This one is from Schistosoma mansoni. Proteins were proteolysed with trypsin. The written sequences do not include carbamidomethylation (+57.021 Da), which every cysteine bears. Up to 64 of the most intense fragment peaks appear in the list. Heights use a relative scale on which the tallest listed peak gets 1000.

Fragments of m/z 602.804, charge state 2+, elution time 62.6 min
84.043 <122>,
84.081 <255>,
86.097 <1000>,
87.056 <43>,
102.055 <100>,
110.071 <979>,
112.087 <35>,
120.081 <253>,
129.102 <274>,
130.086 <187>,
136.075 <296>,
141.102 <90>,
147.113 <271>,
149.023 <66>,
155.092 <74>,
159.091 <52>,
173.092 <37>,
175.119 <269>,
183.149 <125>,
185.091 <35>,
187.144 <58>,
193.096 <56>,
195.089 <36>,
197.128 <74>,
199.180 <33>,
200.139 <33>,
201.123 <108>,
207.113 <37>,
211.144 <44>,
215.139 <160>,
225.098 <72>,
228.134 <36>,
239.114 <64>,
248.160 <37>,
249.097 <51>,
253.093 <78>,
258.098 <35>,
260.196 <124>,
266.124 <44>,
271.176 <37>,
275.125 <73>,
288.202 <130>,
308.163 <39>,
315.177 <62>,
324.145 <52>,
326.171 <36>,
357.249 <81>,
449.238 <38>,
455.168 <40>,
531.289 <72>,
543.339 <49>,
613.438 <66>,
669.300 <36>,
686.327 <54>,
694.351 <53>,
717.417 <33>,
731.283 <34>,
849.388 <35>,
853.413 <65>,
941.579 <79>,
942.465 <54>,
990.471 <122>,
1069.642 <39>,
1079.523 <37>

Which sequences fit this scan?
#1 LTHDMAFELK	0.99

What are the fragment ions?
Imm-E-H2O = 84.043, Imm-K-NH3 = 84.081, Imm-L/I = 86.097, Imm-E = 102.055, Imm-H = 110.071, Imm-F = 120.081, y1-H2O+ = 129.102, y1-NH3+ = 130.086, y1+ = 147.113, a2+ = 187.144, b2-H2O+ = 197.128, b2+ = 215.139, internal-HD-CO = 225.098, internal-TH = 239.114, internal-HD = 253.093, y2+ = 260.196, internal-HDMA = 455.168, b6+ = 669.300, y7+ = 853.413, y8+ = 990.471